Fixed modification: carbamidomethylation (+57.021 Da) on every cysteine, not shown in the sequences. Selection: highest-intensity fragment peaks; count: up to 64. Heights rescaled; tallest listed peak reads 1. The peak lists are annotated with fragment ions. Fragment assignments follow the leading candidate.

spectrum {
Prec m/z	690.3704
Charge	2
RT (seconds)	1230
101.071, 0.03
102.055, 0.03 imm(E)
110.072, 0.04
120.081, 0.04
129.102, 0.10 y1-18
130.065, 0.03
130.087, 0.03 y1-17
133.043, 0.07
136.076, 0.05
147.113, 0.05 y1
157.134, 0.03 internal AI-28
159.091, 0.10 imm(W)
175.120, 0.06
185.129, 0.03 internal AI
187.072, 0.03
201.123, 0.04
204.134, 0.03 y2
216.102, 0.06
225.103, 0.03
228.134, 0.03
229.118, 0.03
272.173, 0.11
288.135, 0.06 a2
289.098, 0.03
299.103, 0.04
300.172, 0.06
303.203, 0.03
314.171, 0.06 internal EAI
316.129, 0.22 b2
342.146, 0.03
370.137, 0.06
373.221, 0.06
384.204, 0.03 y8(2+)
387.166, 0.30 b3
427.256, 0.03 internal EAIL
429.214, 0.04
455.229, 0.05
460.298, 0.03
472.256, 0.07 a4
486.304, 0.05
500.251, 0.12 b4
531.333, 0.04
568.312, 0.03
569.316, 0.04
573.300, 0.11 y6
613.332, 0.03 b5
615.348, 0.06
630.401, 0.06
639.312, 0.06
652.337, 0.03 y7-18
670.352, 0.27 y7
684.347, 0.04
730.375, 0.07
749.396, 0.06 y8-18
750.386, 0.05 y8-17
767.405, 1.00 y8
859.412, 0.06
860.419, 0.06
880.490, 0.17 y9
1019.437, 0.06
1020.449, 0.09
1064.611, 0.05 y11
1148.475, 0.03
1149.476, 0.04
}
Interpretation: WEAILPPPNGTGK (prob. 0.99)
Formula: C64H98N16O18
Precursor error: +1.3 ppm
Intensity explained: 63%
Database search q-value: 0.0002
Protein: Chemotaxis protein CheV (VC_2202, Q9KQ05)
Residues: 117-129
Residues the ladder does not order: W1-E2, P8-T11
Probably mixed in: KAFLAVCQECEDELTPR, 3+, precursor 689.33. Ions: 175.120 [y1] | 272.173 [y2] | 373.221 [y3] | 486.304 [y4] | 531.333 [b5] | 615.348 [y5] | 630.401 [b6] | 730.375 [y6] | 859.412 [y7]

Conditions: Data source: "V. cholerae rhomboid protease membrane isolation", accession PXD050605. Taxonomy: Vibrio cholerae O1 biovar El Tor str. N16961. Conditions of this sample: strain: N16961; material: membrane fraction; fraction: gel band 10. Protein cleavage by trypsin. The peptides were measured on Orbitrap Fusion Lumos.